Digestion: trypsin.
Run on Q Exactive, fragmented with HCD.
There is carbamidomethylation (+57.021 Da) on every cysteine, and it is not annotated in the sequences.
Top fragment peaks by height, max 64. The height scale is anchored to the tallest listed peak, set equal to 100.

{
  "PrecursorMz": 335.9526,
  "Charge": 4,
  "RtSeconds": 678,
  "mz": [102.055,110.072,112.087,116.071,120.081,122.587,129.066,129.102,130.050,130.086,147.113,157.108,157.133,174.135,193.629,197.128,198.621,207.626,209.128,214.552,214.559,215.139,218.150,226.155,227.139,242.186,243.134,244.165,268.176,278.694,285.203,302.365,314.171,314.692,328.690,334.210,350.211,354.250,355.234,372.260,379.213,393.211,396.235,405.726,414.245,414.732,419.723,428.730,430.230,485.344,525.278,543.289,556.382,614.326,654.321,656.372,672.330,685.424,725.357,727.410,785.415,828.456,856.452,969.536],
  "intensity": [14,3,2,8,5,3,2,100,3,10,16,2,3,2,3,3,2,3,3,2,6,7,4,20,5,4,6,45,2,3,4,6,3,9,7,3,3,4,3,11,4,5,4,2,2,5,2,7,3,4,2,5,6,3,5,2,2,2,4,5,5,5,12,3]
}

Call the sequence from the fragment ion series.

The 4+ precursor ion, m/z 335.9526, has neutral mass 1339.781 Da.

The y ladder begins at 19.018 (water plus a proton) and is read from the C-terminus:
y1 147.113: +128.095 = K
y2 244.165: +97.052 = P
y3 372.260: +128.095 = K
y4 485.344: +113.084 = L/I
y5 556.382: +71.038 = A
y6 685.424: +129.042 = E
Remaining mass between the last y ion and MH+: 655.36 = an open gap

b ladder from the N-terminus, baseline proton = 1.007:
b2 285.203: +284.196 = a gap that could be K + R
b3 414.245: +129.042 = E
b4 543.289: +129.044 = E
b5 656.372: +113.083 = L/I
b6 785.415: +129.043 = E
b7 856.452: +71.037 = A
b8 969.536: +113.084 = L/I
Last b ion to MH+ minus water: 353.24 = an open gap

Combined: [284.196]EELEALKPK. These steps give only the mass of each gap. Leu and Ile weigh the same, so both are written L.

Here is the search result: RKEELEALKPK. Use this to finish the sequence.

284.196 = RK (calculated 284.196)
Its calculated mass is 1339.782 Da, and the precursor gives 1339.781.

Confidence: firm, 99%
Peak labels:
129.102  y1-H2O
244.165  y2
226.155  y2-H2O
147.113  y1
102.055  imm(E)
856.452  b7
372.260  y3
130.086  y1-NH3
215.139  internal EL-CO
328.690  b5++
428.730  b7++
556.382  y5
243.134  internal EL
227.139  y2-NH3
543.289  b4
785.415  b6
828.456  a7
393.211  b6++
396.235  b3-H2O
485.344  y4
242.186  internal LK
354.250  y3-H2O
285.203  b2
969.536  b8
355.234  y3-NH3
207.626  b3++
122.587  y2++
334.210  y6-H2O++
278.694  y5++
314.171  internal LEA
268.176  b2-NH3
112.087  imm(R-NH3)
685.424  y6
525.278  b4-H2O
656.372  b5
198.621  b3-H2O++
414.245  b3
419.723  b7-H2O++